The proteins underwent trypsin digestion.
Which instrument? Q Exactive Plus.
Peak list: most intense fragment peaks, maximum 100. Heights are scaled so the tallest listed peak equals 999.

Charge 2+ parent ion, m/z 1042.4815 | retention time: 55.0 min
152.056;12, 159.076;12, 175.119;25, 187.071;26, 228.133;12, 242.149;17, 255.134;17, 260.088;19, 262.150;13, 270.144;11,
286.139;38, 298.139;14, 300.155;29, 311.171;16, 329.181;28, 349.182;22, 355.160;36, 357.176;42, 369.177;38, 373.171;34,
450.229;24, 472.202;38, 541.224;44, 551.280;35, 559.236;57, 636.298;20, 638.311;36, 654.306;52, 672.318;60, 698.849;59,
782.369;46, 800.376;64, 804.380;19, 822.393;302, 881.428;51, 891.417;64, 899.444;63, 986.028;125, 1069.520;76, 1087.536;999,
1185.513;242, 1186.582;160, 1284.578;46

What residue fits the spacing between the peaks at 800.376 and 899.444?
gap=99.068; residue=valine (V); residue mass=99.068

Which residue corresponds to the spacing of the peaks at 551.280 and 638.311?
Spacing 87.031 -> serine (S), residue mass 87.032.

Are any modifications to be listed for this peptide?
Yes. Modification list: phosphorylation on S12.

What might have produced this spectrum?
DALGDSLQVPVS(ph)PSSTTSSR - 0.99

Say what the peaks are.
a2 = 159.076, y1 = 175.119, b2 = 187.071, QV internal = 228.133, LQ internal = 242.149, GDS internal = 260.088, y2 = 262.150, LGD internal = 286.139, b3 = 300.155, a4 = 329.181, y3 = 349.182, b4 = 357.176, LGDS internal = 373.171, y4 = 450.229, b5 = 472.202, b6-18 = 541.224, y5 = 551.280, b6 = 559.236, y6 = 638.311, b7-18 = 654.306, b7 = 672.318, b8-18 = 782.369, b8 = 800.376, y8-18 = 804.380, y8 = 822.393, b9-18 = 881.428, y9-98 = 891.417, b9 = 899.444, y11-98 = 1087.536, y11 = 1185.513, y12 = 1284.578

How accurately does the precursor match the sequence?
The m/z should be 1042.4808 in theory, so the error is +0.7 ppm.

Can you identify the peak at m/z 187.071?
The peak at m/z 187.071 comes from b2, that is, the first 2 residues (DA), charge 1+.